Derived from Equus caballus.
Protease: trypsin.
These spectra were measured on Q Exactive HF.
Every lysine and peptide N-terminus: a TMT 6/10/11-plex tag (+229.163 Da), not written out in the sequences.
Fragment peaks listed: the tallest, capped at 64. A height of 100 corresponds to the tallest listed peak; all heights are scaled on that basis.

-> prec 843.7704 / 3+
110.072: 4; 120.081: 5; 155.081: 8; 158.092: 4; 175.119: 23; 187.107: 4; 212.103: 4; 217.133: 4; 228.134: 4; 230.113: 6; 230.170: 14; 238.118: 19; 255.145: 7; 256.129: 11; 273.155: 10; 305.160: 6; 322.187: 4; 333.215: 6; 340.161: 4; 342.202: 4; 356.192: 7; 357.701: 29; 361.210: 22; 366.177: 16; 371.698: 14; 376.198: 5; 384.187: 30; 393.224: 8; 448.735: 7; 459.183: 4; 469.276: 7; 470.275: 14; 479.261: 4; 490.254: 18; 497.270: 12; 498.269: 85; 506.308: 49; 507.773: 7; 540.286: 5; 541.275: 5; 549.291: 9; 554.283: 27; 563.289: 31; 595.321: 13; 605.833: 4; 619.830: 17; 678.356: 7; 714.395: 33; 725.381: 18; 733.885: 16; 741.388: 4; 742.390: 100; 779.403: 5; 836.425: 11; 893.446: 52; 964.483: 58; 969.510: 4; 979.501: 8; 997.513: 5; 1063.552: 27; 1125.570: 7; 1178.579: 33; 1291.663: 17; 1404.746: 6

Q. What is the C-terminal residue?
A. R, that is, arginine.

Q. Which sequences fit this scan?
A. MHPFPGTQLLDVAGGTGDIAFR, 99%

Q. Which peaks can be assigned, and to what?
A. y1 (175.119), y2 (322.187), y3 (393.224), y4 (506.308), y6 (678.356), y7 (779.403), y8 (836.425), y9 (893.446), y10 (964.483), y11 (1063.552), y12 (1178.579), y13 (1291.663), y14 (1404.746), b1 (361.210), b2 (498.269), b3 (595.321), b4 (742.390), b4++ (371.698), b6++ (448.735), b7 (997.513), b8 (1125.570), b8++ (563.289), b9++ (619.830), b11++ (733.885), y1-NH3 (158.092), y2-NH3 (305.160), y3-NH3 (376.198), b7-H2O (979.501), b7-H2O++ (490.254), b8-H2O++ (554.283), a1 (333.215), a2 (470.275), a4 (714.395), a7 (969.510), internal-PG (155.081), internal-TQ-H2O (212.103), internal-VAG (228.134), internal-TQ (230.113), internal-PGT-H2O (238.118), internal-PGT (256.129), internal-LLD (342.202), internal-PGTQ (384.187), internal-PGTQL (497.270), H immonium (110.072), F immonium (120.081), tag ion (230.170)

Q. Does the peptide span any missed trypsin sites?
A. None were missed.